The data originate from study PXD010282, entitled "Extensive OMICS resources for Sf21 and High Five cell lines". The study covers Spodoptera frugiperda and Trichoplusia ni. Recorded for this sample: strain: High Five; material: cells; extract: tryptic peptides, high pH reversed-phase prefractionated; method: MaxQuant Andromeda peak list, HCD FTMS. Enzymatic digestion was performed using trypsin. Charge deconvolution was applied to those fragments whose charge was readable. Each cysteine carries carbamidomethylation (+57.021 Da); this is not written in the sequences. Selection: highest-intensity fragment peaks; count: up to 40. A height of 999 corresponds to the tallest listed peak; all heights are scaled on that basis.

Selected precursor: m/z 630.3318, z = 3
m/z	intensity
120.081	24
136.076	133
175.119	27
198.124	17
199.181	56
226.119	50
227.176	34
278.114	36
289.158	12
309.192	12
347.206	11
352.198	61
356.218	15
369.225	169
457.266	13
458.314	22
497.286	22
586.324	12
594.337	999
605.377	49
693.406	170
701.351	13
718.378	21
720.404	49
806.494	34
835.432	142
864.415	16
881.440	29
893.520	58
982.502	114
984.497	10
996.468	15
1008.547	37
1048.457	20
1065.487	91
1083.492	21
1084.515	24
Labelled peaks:
175.12 y1 +R
369.23 y3 +PP
497.29 y4 +Q
594.34 y5 +P
693.41 y6 +V
347.21 y6²⁺
806.49 y7 +I
893.52 y8 +S
1008.55 y9 +D
227.18 b2 +LL
356.22 b3 +E
457.27 b4 +T
718.38 b6 +FN
881.44 b7 +Y
996.47 b8 +D
1083.49 b9 +S
352.20 y3-NH3
289.16 y5-NH3²⁺
586.32 b5-H2O
701.35 b6-NH3
864.42 b7-NH3
1065.49 b9-H2O
199.18 a2
198.12 int(PQ-CO)
226.12 int(PQ)
278.11 int(NY)
120.08 imm. F
136.08 imm. Y
Best hit: LLETFNYDSIVPQPPR (confidence 0.99)
Modified residues: none
Elemental formula: C87H133N21O26
Error: +0.3 ppm
Cleavages seen: 12 of 15
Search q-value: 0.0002
From protein: Sex-determining region Y protein (LOC113501360, A0A7E5WC57)
Position in protein: 23-38
Species: Trichoplusia ni
Measured neutral mass: 1887.974 Da
Order not shown by the fragments: F5-N6